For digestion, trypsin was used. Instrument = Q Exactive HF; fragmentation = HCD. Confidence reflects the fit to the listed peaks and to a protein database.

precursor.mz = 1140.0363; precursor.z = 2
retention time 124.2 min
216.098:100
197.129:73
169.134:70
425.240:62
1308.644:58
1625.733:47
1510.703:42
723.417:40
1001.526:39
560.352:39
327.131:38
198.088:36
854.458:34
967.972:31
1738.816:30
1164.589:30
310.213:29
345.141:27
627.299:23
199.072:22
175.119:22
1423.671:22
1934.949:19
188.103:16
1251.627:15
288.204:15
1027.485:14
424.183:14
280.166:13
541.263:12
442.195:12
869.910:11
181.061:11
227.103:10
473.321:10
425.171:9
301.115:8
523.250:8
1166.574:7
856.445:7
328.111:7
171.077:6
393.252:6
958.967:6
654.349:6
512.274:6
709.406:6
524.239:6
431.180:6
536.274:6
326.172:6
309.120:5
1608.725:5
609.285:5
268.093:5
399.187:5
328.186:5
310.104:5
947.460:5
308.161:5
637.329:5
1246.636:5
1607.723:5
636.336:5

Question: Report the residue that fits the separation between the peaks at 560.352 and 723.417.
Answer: Here the gap is 163.065, a match for tyrosine (Y) with its residue mass of 163.063.

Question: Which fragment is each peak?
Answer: 216.10 (b2), 197.13 (internal-PV), 169.13 (internal-PV-CO), 425.24 (internal-PVLD), 1308.64 (y10), 1625.73 (y13), 1510.70 (y12), 723.42 (y5), 1001.53 (y7), 560.35 (y4), 327.13 (b3-H2O), 198.09 (b2-H2O), 854.46 (y6), 967.97 (y16 2+), 1738.82 (y14), 1164.59 (y8), 310.21 (internal-PVL), 345.14 (b3), 627.30 (internal-PVLDSD), 199.07 (b2-NH3), 175.12 (y1), 1423.67 (y11), 1934.95 (y16), 188.10 (a2), 1251.63 (y9), 288.20 (y2), 424.18 (b4-H2O), 541.26 (b5), 442.20 (b4), 869.91 (y14 2+), 227.10 (internal-EP), 473.32 (y3), 425.17 (b4-NH3), 523.25 (b5-H2O), 328.11 (b3-NH3), 958.97 (y16-H2O 2+), 654.35 (b6), 512.27 (internal-PVLDS), 524.24 (b5-NH3), 431.18 (internal-LDSD), 326.17 (internal-EPV), 1608.73 (y13-H2O isotope), 328.19 (internal-VLD), 308.16 (internal-EPV-H2O), 1607.72 (y13-H2O), 636.34 (b6-H2O)

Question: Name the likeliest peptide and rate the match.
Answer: NTEPVLDSDGSYFMYSK(cam)LR, highly likely, 90%

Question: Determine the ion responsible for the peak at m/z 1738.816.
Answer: The signal at m/z 1738.816 is annotated y14: the last 14 residues (LDSDGSYFMYSKLR), charge 1+.

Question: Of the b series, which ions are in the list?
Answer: b2, b3, b4, b5 and b6.

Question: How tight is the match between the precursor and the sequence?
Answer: The calculated m/z is 1140.0361, so the error is +0.2 ppm.